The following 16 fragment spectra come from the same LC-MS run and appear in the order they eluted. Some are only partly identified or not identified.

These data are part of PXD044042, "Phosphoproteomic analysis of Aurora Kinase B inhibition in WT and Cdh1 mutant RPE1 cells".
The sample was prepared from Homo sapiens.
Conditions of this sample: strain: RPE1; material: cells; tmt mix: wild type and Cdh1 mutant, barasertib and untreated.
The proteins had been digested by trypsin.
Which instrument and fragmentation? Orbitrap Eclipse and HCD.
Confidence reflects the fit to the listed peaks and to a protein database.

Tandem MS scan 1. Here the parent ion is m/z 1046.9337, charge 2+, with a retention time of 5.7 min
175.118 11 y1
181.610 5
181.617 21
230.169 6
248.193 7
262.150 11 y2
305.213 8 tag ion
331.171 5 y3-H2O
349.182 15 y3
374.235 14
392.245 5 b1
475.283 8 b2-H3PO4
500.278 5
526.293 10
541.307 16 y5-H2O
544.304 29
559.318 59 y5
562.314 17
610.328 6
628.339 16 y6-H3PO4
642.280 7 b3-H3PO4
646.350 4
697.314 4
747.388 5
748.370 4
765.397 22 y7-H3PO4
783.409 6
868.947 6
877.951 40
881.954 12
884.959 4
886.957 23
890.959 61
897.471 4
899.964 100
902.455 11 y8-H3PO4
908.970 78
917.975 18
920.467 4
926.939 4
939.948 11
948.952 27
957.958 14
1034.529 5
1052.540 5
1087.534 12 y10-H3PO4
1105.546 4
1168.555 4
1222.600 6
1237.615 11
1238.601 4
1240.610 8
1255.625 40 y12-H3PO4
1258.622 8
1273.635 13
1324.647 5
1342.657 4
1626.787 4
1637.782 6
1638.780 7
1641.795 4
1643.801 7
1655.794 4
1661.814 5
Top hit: (+304.21)-ST(+79.97)S(+79.97)PAGQHHS(+79.97)PISSR [leaning] / (+304.21)-S(+79.97)TS(+79.97)PAGQHHS(+79.97)PISSR [doubtful]
The peaks do not settle the modification site.

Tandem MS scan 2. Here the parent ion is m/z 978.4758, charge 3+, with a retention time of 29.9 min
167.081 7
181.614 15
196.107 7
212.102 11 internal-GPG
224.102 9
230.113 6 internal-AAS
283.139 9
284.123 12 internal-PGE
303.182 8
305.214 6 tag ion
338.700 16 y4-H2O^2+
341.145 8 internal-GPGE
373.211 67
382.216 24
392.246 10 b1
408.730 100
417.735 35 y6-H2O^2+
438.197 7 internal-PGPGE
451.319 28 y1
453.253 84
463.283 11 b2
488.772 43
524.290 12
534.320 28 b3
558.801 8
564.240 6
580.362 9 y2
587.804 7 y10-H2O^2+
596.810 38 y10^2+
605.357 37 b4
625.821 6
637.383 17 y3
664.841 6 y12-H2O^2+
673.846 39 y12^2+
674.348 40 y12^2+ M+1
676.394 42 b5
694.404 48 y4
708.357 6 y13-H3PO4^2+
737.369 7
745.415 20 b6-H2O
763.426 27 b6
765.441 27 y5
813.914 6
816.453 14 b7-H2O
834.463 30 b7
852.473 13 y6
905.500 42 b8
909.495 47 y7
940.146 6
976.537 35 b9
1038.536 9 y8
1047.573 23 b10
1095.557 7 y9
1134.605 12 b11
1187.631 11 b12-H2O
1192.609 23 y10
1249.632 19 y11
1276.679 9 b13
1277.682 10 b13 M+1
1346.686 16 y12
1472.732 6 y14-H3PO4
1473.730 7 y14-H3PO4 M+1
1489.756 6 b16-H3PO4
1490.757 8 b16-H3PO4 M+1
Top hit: (+304.21)-SAAAASAAAASAASGS(+79.97)PGPGEGSAGGEK(+304.21) [leaning] / (+304.21)-SAAAASAAAASAAS(+79.97)GSPGPGEGSAGGEK(+304.21) [doubtful]
The peaks do not settle the modification site.
Species: Homo sapiens

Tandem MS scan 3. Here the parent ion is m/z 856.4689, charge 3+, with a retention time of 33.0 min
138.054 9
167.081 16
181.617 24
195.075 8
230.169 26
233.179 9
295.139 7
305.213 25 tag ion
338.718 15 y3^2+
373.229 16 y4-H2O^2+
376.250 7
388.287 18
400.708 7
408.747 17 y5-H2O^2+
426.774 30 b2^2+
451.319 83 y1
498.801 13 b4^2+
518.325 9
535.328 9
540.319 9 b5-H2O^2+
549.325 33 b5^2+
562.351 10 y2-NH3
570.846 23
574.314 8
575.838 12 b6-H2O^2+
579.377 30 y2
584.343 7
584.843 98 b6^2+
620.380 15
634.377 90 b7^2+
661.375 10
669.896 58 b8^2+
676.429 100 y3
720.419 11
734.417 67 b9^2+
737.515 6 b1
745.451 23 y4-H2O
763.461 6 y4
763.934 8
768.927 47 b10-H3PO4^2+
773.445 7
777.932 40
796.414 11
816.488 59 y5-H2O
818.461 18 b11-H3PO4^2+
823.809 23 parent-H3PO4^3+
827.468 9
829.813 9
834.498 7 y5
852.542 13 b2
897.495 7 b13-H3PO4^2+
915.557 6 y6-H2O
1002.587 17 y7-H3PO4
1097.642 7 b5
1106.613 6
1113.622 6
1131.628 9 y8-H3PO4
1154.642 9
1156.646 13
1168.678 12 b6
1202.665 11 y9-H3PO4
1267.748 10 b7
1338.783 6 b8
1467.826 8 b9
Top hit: (+304.21)-K(+304.21)N(+0.98)GSTAVAES(+79.97)VASPQK(+304.21) [fairly confident]
Species: Homo sapiens

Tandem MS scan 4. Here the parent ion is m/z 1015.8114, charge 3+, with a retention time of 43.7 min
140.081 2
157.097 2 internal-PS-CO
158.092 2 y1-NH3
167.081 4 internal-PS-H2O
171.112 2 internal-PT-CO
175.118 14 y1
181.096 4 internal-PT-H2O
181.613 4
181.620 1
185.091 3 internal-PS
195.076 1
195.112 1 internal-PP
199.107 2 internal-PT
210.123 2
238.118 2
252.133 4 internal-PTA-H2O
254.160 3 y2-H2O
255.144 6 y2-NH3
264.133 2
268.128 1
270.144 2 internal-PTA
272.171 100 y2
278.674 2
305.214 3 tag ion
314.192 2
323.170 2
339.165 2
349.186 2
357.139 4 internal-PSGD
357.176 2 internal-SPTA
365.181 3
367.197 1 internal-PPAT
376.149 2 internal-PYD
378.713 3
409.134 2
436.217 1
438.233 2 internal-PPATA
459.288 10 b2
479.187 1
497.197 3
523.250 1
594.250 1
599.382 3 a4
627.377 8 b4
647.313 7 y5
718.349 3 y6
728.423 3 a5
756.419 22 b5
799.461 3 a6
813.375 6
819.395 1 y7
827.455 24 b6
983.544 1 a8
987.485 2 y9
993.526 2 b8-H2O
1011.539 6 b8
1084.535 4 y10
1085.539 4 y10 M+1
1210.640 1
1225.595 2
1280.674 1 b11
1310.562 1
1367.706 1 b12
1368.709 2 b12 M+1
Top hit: (+304.21)-PGPAEAPSPTASPSGDAS(+79.97)PPATAPYDPR [leaning] / (+304.21)-PGPAEAPSPTASPS(+79.97)GDASPPATAPYDPR [doubtful]
The peaks do not settle the modification site.
Species: Homo sapiens

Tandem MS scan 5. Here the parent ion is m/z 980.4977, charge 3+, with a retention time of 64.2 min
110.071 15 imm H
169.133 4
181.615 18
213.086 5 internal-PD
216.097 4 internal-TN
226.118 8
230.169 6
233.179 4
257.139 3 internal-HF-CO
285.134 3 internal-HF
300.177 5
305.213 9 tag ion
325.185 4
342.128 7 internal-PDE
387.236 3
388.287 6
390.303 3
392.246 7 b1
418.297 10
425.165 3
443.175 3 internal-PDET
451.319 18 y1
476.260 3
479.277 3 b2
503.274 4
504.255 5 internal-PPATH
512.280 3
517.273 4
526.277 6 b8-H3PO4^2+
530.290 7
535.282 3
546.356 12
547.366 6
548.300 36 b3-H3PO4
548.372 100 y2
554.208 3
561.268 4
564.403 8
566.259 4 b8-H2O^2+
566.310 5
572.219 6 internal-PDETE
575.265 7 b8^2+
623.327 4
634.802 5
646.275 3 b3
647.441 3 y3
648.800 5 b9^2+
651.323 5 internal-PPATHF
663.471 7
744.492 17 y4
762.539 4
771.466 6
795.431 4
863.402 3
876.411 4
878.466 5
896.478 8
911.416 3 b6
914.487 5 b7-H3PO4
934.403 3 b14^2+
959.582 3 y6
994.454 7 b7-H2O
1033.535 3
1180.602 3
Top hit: (+304.21)-SSS(+79.97)PPATHFPDETEITNPVPK(+304.21) [confident]
Species: Homo sapiens

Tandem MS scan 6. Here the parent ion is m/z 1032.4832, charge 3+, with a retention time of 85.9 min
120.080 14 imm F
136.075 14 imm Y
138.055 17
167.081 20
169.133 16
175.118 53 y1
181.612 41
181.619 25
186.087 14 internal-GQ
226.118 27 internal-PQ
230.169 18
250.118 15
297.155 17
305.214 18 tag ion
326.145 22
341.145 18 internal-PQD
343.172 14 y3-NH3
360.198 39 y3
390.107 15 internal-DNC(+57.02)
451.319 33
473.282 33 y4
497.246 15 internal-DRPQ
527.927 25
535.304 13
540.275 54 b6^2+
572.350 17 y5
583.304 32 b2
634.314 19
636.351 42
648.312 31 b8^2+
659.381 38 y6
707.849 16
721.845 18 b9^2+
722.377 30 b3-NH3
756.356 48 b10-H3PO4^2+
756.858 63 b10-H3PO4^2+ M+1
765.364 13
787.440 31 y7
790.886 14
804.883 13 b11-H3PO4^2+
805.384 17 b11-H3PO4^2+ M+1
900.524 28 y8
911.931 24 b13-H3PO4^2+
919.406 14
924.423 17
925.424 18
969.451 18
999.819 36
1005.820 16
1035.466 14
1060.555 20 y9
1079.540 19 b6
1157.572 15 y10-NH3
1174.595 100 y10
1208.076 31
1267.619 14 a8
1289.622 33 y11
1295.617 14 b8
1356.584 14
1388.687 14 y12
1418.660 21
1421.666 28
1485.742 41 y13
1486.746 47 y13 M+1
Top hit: (+304.21)-YDRPQDSEFS(+79.97)PVDNC(+57.02)LQSVLGQR picked at isotope +1 [confident]
Species: Homo sapiens

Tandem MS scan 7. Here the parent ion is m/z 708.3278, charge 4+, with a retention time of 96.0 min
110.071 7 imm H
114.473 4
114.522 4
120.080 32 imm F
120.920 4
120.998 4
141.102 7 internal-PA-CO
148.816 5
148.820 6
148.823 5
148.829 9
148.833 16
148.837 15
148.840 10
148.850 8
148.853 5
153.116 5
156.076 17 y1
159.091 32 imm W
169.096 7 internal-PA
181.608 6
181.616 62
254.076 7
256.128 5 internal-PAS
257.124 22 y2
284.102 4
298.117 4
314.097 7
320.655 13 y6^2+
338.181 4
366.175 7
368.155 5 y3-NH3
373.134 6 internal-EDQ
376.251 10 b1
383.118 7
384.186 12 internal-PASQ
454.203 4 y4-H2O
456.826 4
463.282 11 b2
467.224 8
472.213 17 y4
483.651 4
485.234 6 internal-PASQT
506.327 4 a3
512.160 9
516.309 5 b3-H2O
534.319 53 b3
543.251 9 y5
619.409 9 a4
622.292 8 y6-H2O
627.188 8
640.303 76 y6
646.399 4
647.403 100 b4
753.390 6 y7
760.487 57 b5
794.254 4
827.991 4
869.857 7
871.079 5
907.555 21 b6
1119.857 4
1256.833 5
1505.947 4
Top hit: (+304.21)-ASALLFSS(+79.97)DEEDQWNIPASQTH [tentative] / (+304.21)-ASALLFS(+79.97)SDEEDQWNIPASQTH [tentative]
The peaks do not settle the modification site.

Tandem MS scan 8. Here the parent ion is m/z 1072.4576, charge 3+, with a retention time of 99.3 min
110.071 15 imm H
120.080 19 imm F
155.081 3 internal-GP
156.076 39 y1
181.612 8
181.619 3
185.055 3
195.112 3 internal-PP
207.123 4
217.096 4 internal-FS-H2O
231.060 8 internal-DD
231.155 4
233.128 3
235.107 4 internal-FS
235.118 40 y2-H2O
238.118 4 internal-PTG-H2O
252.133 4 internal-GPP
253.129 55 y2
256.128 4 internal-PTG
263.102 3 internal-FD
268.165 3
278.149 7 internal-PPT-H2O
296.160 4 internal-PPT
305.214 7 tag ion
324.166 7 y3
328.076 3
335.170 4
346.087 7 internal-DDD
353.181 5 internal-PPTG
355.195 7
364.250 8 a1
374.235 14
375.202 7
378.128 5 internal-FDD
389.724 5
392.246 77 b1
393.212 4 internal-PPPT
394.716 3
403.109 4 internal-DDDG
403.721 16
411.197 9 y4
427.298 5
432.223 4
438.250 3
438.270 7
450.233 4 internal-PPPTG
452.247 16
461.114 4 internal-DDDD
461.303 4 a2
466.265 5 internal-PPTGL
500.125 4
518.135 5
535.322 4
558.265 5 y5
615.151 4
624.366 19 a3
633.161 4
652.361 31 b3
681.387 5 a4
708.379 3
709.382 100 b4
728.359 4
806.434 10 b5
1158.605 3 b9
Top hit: (+304.21)-SPYGPPPTGLFDDDDGDDDDDFFSAPH [fairly confident]

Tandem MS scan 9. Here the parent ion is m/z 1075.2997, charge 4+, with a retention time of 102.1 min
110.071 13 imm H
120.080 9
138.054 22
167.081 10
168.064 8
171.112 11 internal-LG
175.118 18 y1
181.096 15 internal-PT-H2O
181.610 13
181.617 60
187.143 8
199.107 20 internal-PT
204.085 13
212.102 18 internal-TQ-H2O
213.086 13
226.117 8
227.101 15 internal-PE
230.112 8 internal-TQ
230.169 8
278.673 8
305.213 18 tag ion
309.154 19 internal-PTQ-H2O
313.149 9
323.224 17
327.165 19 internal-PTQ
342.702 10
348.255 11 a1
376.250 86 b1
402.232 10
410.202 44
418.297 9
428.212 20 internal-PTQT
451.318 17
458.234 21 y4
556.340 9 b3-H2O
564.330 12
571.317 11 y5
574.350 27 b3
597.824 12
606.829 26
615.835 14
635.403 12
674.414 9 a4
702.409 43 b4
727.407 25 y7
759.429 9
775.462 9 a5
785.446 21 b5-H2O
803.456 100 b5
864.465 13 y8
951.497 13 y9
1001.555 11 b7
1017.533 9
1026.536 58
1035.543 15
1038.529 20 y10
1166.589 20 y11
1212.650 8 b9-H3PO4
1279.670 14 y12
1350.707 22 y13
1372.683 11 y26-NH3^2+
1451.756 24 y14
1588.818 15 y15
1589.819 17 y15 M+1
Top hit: (+304.21)-APTQTPTQT(+79.97)IILNSDDETLATLHTALQSSHGVLGPER picked at isotope +1 [fairly confident] / (+304.21)-APTQTPT(+79.97)QTIILNSDDETLATLHTALQSSHGVLGPER picked at isotope +1 [doubtful]
The peaks do not settle the modification site.
Species: Homo sapiens

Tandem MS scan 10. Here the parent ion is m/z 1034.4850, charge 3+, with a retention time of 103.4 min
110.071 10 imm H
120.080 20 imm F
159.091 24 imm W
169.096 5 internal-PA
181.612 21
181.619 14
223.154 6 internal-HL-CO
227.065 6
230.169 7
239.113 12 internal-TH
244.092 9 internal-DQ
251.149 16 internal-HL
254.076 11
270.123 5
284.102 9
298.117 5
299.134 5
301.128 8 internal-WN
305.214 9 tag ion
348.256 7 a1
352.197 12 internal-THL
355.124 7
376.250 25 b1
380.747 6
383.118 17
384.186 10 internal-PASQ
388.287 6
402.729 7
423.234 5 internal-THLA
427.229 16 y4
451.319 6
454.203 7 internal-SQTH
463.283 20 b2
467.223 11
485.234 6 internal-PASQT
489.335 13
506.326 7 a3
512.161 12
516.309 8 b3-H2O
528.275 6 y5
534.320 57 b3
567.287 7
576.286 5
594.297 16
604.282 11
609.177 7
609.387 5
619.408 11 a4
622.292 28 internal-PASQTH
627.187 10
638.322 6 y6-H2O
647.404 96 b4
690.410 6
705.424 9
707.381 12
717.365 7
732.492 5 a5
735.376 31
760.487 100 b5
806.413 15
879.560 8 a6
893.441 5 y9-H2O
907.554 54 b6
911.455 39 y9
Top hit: (+304.21)-ASALLFSS(+79.97)DEEDQWNIPASQTHLAS [tentative] / (+304.21)-ASALLFS(+79.97)SDEEDQWNIPASQTHLAS [tentative]
The peaks do not settle the modification site.

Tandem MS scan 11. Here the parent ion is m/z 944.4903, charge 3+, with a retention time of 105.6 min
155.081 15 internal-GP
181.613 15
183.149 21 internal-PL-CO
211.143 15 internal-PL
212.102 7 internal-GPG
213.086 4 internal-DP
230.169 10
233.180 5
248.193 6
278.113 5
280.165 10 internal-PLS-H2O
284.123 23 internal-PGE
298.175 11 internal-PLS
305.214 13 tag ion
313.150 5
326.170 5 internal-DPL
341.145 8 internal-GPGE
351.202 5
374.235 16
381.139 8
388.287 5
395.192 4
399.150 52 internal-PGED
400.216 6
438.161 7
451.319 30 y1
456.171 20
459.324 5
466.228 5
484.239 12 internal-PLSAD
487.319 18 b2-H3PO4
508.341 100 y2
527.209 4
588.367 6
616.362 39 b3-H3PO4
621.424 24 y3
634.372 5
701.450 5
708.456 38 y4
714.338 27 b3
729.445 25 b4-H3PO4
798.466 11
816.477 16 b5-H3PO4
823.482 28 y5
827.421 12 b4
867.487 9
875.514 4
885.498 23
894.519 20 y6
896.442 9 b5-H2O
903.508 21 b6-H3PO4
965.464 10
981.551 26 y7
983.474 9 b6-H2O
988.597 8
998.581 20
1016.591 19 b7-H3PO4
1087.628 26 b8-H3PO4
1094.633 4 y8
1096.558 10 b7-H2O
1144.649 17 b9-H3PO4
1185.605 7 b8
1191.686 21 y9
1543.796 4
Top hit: (+304.21)-S(+79.97)LELSSLAGPGEDPLSADSLGK(+304.21) [confident]
Species: Homo sapiens

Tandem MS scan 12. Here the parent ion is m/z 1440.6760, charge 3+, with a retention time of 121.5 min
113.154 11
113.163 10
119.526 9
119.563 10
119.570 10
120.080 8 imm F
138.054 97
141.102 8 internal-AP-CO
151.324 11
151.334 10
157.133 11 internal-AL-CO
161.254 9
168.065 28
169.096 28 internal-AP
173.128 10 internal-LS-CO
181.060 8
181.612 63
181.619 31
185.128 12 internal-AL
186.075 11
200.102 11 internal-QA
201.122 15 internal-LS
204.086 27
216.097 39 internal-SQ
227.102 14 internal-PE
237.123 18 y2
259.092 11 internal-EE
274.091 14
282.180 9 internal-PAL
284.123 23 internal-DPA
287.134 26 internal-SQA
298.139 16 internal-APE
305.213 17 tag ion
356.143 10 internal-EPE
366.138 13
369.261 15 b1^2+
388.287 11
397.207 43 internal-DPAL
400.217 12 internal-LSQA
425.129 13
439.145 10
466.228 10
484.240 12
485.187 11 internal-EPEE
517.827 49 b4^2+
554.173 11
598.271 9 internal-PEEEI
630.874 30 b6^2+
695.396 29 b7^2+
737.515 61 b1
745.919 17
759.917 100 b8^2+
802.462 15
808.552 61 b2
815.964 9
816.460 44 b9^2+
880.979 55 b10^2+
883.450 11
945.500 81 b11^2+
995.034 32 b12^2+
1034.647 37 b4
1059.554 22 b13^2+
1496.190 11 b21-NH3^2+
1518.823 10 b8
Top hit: (+304.21)-K(+304.21)APEPEEEIEEVEESEDEGEDPALDS(+79.97)LSQAIAF [tentative] / (+304.21)-K(+304.21)APEPEEEIEEVEES(+79.97)EDEGEDPALDSLSQAIAF [doubtful] / (+304.21)-K(+304.21)APEPEEEIEEVEESEDEGEDPALDSLS(+79.97)QAIAF [doubtful]
The peaks do not settle the modification site.
Species: Homo sapiens

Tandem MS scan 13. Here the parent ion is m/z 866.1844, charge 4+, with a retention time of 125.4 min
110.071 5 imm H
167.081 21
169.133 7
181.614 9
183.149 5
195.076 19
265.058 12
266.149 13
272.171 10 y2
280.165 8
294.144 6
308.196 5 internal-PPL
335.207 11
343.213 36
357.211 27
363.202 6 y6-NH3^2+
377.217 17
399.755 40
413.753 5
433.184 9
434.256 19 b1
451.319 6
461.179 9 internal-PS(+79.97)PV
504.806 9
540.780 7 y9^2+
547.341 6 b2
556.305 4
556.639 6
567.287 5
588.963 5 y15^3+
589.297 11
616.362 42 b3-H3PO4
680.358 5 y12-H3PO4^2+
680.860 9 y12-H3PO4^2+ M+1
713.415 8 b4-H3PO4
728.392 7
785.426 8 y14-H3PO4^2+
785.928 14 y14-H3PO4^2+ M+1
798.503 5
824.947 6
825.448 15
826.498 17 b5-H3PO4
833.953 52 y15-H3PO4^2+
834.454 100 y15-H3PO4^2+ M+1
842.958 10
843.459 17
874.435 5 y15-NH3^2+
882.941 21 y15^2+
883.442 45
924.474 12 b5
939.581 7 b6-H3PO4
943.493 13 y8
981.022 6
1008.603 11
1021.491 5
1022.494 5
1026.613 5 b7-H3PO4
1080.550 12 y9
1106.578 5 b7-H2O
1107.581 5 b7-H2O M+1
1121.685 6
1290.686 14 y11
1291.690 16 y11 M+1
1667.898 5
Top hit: (+304.21)-ELS(+79.97)PLISLPS(+79.97)PVPPLS(+79.97)PIHSNQQTLPR [fairly confident]
Species: Homo sapiens

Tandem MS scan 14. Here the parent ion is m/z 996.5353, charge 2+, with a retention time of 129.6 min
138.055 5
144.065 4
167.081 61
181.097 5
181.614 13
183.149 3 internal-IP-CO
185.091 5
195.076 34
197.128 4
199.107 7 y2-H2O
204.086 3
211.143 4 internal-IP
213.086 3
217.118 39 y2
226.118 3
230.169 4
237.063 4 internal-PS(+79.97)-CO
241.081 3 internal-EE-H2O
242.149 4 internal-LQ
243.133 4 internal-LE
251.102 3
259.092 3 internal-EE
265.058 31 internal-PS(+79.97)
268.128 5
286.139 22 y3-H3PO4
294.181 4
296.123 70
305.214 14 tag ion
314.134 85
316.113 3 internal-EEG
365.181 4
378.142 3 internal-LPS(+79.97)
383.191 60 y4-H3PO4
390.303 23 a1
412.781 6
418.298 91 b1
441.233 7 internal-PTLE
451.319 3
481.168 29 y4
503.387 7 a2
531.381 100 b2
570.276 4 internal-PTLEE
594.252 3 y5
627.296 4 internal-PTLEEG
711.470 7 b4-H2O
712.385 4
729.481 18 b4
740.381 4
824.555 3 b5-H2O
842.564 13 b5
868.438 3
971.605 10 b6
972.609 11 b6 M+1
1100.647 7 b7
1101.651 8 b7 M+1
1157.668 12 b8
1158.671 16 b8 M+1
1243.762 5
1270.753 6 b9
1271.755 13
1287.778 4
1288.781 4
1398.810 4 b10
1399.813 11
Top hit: (+304.21)-IIPTLEEGLQLPS(+79.97)PT [confident]
Species: Homo sapiens

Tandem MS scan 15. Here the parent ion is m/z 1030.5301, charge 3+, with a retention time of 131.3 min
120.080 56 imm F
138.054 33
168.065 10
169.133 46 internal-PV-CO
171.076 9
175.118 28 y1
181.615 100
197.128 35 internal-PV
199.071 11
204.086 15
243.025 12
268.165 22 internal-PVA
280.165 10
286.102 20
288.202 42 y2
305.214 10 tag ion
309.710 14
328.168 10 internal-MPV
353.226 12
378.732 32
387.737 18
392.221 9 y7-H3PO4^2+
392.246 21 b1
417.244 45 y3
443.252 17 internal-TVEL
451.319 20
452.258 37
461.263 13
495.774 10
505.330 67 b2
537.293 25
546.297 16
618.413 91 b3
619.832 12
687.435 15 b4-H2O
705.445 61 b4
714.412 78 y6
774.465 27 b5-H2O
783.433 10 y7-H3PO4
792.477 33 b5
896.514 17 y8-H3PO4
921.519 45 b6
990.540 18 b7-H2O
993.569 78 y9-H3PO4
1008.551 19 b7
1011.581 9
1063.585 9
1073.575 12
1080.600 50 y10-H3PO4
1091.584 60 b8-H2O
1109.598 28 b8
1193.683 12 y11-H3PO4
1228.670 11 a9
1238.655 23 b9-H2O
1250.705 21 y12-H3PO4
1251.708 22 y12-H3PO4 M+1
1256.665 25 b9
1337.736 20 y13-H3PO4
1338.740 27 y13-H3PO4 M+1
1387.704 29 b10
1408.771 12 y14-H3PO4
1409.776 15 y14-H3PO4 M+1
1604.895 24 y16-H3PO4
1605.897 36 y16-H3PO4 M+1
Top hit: (+304.21)-SLLSSESTFMPVASGLSPLS(+79.97)PTVELR [confident]
Species: Homo sapiens

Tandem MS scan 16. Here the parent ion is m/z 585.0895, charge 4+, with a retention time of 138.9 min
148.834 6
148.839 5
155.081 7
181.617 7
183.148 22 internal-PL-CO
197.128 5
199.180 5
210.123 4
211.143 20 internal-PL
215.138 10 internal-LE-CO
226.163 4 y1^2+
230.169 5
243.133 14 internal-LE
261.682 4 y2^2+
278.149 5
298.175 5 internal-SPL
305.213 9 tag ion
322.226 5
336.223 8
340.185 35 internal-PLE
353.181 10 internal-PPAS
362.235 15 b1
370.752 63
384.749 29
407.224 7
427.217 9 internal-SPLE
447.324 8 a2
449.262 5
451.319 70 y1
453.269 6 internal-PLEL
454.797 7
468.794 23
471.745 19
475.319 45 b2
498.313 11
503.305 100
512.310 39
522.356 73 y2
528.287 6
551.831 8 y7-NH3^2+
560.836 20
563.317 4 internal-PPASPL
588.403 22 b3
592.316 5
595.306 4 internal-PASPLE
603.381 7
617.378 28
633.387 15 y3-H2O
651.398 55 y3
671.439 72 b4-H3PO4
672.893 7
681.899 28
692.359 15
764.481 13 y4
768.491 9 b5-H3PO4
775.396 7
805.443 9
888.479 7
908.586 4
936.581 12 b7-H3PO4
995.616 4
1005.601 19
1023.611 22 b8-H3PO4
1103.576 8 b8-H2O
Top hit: (+304.21)-GLLT(+79.97)PPASPLELLEAK(+304.21) [confident]
Species: Homo sapiens